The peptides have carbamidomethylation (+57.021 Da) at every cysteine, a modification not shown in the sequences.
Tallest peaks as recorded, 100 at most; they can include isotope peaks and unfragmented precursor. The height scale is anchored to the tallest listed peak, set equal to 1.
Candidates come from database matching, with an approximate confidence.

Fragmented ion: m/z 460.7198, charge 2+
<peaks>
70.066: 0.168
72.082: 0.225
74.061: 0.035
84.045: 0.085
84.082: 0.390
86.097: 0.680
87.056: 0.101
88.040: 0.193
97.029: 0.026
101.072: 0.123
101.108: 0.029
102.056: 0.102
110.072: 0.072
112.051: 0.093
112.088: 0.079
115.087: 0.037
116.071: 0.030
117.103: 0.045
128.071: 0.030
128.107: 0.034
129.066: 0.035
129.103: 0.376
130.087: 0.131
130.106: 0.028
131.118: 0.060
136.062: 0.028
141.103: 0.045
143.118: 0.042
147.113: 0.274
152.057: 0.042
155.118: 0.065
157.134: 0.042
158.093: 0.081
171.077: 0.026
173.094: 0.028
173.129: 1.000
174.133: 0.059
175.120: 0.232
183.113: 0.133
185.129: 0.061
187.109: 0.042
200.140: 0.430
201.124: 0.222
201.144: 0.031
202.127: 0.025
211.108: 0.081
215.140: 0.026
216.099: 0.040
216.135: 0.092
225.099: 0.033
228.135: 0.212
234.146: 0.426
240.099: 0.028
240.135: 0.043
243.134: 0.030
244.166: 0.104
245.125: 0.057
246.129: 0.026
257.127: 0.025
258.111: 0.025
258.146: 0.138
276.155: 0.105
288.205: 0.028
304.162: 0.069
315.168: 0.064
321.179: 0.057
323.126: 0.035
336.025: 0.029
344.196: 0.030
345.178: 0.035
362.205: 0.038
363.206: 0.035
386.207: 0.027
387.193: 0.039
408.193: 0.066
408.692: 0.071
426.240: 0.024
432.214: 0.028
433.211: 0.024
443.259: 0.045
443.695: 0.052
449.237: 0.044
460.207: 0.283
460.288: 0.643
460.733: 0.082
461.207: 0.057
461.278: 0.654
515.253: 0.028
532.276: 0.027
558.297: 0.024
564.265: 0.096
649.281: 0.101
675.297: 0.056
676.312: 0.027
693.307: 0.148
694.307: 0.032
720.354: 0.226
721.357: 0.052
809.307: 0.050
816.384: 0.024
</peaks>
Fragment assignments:
  147.113 y1
  234.146 y2
  321.179 y3
  449.237 y4
  564.265 y5
  693.307 y6
  228.135 b2
  129.103 y1-H2O
  130.087 y1-NH3
  216.135 y2-H2O
  432.214 y4-NH3
  675.297 y6-H2O
  211.108 b2-NH3
  87.056 a1
  200.140 a2
  84.045 imm. E-H2O
  84.082 imm. K-NH3
  86.097 imm. L/I
  88.040 imm. D
  101.072 imm. Q
  101.108 imm. K
  102.056 imm. E
  130.106 y1-H2O iso1
  201.144 a2 iso1
  694.307 y6 iso1
Peptide candidates:
1. NLEDQSSK - 99%
Modifications: none
Bond coverage: 6 of 7
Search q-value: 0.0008
Protein's organism: Homo sapiens
Precursor neutral mass: 919.425 Da
Residues whose order the peaks leave open: N1-L2

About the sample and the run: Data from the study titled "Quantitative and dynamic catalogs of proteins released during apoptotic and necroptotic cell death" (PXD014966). This one is from Homo sapiens. Experimental condition: time: 3 h; method: label-free. The proteins had been digested by trypsin. Precursor fragmentation: HCD.